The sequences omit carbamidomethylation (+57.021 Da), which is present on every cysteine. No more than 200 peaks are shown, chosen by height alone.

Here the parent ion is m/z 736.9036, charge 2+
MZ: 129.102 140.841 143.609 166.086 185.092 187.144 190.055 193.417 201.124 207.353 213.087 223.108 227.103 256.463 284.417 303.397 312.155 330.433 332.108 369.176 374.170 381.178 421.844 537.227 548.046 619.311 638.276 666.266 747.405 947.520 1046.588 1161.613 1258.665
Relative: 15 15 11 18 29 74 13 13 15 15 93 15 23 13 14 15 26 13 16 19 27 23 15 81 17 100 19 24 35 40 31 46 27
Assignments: y1+ (166.086) | y2+ (223.108) | y6+ (619.311) | y7+ (747.405) | y9+ (947.520) | y10+ (1046.588) | y11+ (1161.613) | y12+ (1258.665) | a2+ (187.144) | int. PD-CO (185.092) | int. SI (201.124) | int. PD (213.087) | int. PDV (312.155)
Top hit: TIPDVSIKPGLEGF
Confidence in the match: 99%
Source protein: DNA replication licensing factor mcm-5 (mcm-5, Q21902)
Residues: 178-191
Order not shown by the fragments: T1-I2, S6-I7, P9-E12

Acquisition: Organism of origin: Caenorhabditis elegans. Recorded for this sample: strain: syp-4::ha(ie29); gfp::cosa-1(meIs8); genotype: HA-tagged SYP-4, GFP-tagged COSA-1; material: meiotic nuclei from germline; time: young adult (48 hours after L1); medium: peptone-enriched nematode growth medium with E. coli OP50; treatment: bait: anti-HA antibody (SYP-4::HA); extract: anti-HA immunoprecipitation, in-gel digestion. Protein digestion was performed with chymotrypsin.